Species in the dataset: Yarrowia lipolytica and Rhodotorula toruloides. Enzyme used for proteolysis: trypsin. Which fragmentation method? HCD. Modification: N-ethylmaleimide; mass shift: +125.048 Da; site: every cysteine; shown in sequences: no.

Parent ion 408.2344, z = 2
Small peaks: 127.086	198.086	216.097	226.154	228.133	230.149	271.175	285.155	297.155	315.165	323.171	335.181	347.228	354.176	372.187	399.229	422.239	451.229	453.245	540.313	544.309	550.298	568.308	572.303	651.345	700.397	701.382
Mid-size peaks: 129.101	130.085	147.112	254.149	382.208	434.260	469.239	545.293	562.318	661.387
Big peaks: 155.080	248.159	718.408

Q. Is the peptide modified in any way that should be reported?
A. None.

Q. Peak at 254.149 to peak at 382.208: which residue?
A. The gap is 128.059, which matches glutamine (Q), residue mass 128.059.

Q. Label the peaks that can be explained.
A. 127.086 is a2, 129.101 is y1-H2O, 130.085 is y1-NH3, 147.112 is y1, 155.080 is b2, 198.086 is internal-QS-H2O, 216.097 is internal-QS, 226.154 is a3, 228.133 is internal-VQ, 230.149 is y2-H2O, 248.159 is y2, 254.149 is b3, 285.155 is internal-GVQ, 297.155 is internal-VQS-H2O, 315.165 is internal-VQS, 347.228 is y3, 372.187 is internal-GVQS, 382.208 is b4, 399.229 is parent-H2O 2+, 434.260 is y4, 451.229 is b5-H2O, 469.239 is b5, 540.313 is a6, 544.309 is y5-H2O, 545.293 is y5-NH3, 550.298 is b6-H2O, 562.318 is y5, 568.308 is b6, 651.345 is b7-H2O, 661.387 is y6, 700.397 is y7-H2O, 701.382 is y7-NH3, 718.408 is y7

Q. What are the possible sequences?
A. PGVQSVTK
Confidence in the match: 0.99

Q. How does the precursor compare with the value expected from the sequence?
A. With a calculated m/z of 408.2347, the error comes to -0.8 ppm.

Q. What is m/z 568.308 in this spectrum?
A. At m/z 568.308: b6, corresponding to the first 6 residues (PGVQSV), charge 1+.